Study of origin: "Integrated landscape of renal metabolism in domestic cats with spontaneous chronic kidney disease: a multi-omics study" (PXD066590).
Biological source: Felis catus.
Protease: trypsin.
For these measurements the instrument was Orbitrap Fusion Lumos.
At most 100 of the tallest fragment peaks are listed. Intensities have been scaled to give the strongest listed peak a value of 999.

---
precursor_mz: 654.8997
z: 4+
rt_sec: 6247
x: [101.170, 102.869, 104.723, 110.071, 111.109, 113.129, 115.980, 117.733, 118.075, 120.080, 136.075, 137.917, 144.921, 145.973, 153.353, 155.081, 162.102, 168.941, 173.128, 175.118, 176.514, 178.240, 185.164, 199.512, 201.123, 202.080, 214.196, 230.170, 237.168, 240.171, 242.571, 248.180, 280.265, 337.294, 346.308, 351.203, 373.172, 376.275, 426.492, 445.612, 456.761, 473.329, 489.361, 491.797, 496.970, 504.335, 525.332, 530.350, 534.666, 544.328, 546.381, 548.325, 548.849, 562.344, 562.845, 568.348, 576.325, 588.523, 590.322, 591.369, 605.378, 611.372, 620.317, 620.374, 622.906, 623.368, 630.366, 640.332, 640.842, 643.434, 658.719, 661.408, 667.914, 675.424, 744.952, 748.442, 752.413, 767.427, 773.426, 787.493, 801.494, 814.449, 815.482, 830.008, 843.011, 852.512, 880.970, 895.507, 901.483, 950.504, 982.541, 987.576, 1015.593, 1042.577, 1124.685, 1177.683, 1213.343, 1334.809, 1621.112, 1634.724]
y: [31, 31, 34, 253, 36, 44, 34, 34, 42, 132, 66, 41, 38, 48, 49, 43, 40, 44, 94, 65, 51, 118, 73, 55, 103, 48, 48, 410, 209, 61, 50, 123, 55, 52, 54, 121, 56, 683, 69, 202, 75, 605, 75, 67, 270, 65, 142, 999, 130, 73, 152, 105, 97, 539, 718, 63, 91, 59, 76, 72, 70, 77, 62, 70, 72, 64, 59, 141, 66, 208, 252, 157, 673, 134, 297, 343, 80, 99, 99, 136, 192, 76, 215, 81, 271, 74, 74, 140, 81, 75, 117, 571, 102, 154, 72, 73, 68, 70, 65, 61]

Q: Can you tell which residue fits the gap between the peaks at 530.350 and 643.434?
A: Here the gap is 113.084, a match for leucine or isoleucine (L/I) with its residue mass of 113.084.

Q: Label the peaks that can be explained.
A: [(530.35, "y3"), (562.85, "b6^2"), (376.28, "y1"), (667.91, "b8^2"), (473.33, "y2"), (987.58, "b15^2"), (230.17, "cleaved tag"), (744.95, "b10^2"), (843.01, "b12-H2O^2"), (496.97, "b10^3"), (110.07, "imm(H)"), (658.72, "b15^3"), (815.48, "y6"), (237.17, "y2^2"), (643.43, "y4"), (445.61, "b8^3"), (801.49, "b11^2"), (534.67, "b11^3"), (201.12, "int TV"), (1015.59, "y8"), (767.43, "b5"), (173.13, "int TV-CO"), (611.37, "b7^2"), (1124.69, "b6"), (1334.81, "b8"), (620.37, "b14^3"), (568.35, "b12^3"), (630.37, "b4"), (373.17, "int TVGD"), (155.08, "int PG")]

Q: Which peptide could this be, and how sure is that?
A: (tmt)-ELGTHK(tmt)PLPGITVGDIGPK(tmt)
ID confidence: very strong, 99%
Runners-up: nothing close

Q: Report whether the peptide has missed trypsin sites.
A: Zero.

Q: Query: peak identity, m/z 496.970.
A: The annotation at m/z 496.970 is b10^3, which stands for the first 10 residues (ELGTHKPLPG), charge 3+.

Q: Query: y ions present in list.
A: y1, y2, y3, y4, y6 and y8.

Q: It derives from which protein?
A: Acyl-coenzyme A oxidase (ACOX1, A0ABI8AGI4), residues 143 to 161.